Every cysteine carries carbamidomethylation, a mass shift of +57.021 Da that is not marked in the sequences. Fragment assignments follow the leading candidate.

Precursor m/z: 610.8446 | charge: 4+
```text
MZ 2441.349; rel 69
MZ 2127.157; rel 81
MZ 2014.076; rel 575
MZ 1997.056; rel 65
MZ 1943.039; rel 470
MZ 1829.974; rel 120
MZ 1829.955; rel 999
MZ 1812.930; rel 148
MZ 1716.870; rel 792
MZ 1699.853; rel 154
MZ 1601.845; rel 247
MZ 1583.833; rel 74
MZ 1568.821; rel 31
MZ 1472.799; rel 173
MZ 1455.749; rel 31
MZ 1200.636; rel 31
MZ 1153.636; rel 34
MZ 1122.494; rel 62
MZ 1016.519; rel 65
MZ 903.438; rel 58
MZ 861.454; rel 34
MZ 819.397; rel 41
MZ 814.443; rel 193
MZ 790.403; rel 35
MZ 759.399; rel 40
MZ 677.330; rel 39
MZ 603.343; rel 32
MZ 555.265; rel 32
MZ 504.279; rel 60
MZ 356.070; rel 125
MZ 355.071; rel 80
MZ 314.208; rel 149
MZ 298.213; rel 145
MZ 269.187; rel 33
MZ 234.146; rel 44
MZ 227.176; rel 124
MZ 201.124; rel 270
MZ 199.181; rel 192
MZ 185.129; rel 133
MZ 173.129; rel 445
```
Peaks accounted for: 234.146 y2 | 504.279 y5 | 603.343 y6 | 814.443 y8 | 1153.636 y11 | 1472.799 y13 | 1601.845 y14 | 1716.870 y15 | 1829.955 y16 | 1943.039 y17 | 2014.076 y18 | 2127.157 y19 | 201.124 b2 | 314.208 b3 | 1583.833 y14-18 | 1699.853 y15-17 | 1812.930 y16-17 | 1997.056 y18-17 | 173.129 a2 | 185.129 int LA | 199.181 int LI-28 | 227.176 int LI | 298.213 int ILA
Interpretation: SLILAILDEYRPNKPNVGNVSK
Est. probability: 99%
Lower-ranked matches: none in contention
PTMs: none; Formula: C109H182N30O33; Calculated monoisotopic mass: 2439.3486 Da; Precursor error: +0.3 ppm; Share of listed intensity explained: 86%; Cleavages seen: 13 of 21; Organism: Sordaria macrospora; Neutral mass: 2439.349 Da; Specificity: one end was not made by the enzyme

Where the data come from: Sample organism: Sordaria macrospora. Sample details: material: mycelium; medium: Sordaria Westergaard's medium with 50 nM biotin and 40 mg/L arginine; time: 4 days growth; treatment: biotin boost 10 µM, 30 min; extract: biotin affinity purification (Strep-Tactin). Cleaved with trypsin. These spectra were measured on Q Exactive HF. Fragment m/z values are singly charged equivalents where a charge could be assigned, and as recorded otherwise.